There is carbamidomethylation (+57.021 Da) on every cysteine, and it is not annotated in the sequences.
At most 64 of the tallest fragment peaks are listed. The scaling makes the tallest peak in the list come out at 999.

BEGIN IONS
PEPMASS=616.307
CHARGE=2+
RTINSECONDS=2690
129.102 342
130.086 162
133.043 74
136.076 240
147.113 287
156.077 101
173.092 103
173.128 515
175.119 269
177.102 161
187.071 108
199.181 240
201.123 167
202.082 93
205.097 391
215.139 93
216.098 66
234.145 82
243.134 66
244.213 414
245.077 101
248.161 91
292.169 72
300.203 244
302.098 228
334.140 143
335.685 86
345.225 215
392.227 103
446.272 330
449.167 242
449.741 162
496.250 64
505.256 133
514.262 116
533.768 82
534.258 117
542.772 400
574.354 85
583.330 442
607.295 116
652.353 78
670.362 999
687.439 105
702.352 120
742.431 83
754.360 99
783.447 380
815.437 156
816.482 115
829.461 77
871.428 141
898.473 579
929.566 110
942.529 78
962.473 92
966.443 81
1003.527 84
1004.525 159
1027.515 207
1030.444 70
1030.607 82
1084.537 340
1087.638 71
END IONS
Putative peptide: FGEDLSHTGIR
Assignment confidence: firm, 99%
Alternatives: nothing close
Mods: none; Calculated monoisotopic mass: 1230.5993 Da; Explained intensity: 60%; Bond coverage: 9 of 10; Species: Entamoeba histolytica; Precursor neutral mass: 1230.599 Da
Peaks accounted for: int. LS-CO at 173.128, y1 at 175.119, a2 at 177.102, int. GE at 187.071, int. LS at 201.123, b2 at 205.097, int. ED at 245.077, y5(2+) at 292.169, int. GED at 302.098, b3 at 334.140, y6(2+) at 335.685, y3 at 345.225, y7(2+) at 392.227, y4 at 446.272, b4 at 449.167, y8(2+) at 449.741, y9-H2O(2+) at 505.256, y9(2+) at 514.262, y10-H2O(2+) at 533.768, y10-NH3(2+) at 534.258, y10(2+) at 542.772, y5 at 583.330, y6-H2O at 652.353, y6 at 670.362, y7 at 783.447, y8 at 898.473, y9 at 1027.515, y10 at 1084.537

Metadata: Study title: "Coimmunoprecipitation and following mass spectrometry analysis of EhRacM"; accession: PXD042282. Sample: Entamoeba histolytica HM-1:IMSS. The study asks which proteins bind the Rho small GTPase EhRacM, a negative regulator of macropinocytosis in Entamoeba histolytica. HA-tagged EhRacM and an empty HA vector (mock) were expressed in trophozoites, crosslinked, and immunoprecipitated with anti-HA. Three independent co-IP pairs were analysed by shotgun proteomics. Conditions of this sample: strain: HM-1:IMSS; material: trophozoites; genotype: empty vector (pEhEx-HA mock); treatment: DSP crosslinking; medium: BIS medium; extract: anti-HA co-immunoprecipitation eluate. Peptides were generated by digestion with trypsin. Mass spectrometer used: Orbitrap Fusion Lumos.